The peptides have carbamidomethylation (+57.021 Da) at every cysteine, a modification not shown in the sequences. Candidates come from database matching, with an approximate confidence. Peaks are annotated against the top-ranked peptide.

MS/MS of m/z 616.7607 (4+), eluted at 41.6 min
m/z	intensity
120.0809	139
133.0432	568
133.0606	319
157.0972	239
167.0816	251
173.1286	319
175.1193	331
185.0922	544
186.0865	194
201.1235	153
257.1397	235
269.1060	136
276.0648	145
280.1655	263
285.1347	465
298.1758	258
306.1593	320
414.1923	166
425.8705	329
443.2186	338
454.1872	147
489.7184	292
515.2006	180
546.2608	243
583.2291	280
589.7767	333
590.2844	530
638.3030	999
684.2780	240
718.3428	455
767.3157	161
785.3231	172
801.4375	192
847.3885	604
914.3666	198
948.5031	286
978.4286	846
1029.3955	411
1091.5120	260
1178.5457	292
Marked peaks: imm(F) at 120.0809, imm(C(cam)) at 133.0432, PS-CO internal at 157.0972, PS-H2O internal at 167.0816, SI-CO internal at 173.1286, y1 at 175.1193, PS internal at 185.0922, b2 at 186.0865, SI internal at 201.1235, FH-CO internal at 257.1397, MH internal at 269.1060, DC internal at 276.0648, PSI-H2O internal at 280.1655, FH internal at 285.1347, PSI internal at 298.1758, y2 at 306.1593, y10³⁺ at 425.8705, y3 at 443.2186, b4 at 454.1872, y7²⁺ at 489.7184, b9²⁺ at 515.2006, y8²⁺ at 546.2608, b5 at 583.2291, y9²⁺ at 589.7767, y4 at 590.2844, y10²⁺ at 638.3030, b6 at 684.2780, y5 at 718.3428, b7-H2O at 767.3157, b7 at 785.3231, y6 at 847.3885, b8 at 914.3666, y7 at 978.4286, b9 at 1029.3955, y8 at 1091.5120, y9 at 1178.5457
Top candidate: GQMHETTEDCPSIMEQFHMR
Estimated confidence: confident
Modifications: only the fixed ones
Share of listed intensity explained: 92%
Bonds covered: 17 of 19
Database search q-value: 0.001
Taxon: Bos taurus
Precursor neutral mass: 2463.014 Da
Order not fixed by the main ion series: G1-Q2, M3-H4

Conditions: In terms of species, the sample is from Bos taurus. Conditions of this sample: material: lens cortex (laser capture microdissected). The digesting enzyme was trypsin. Spectra from Q Exactive Plus, fragmentation method HCD.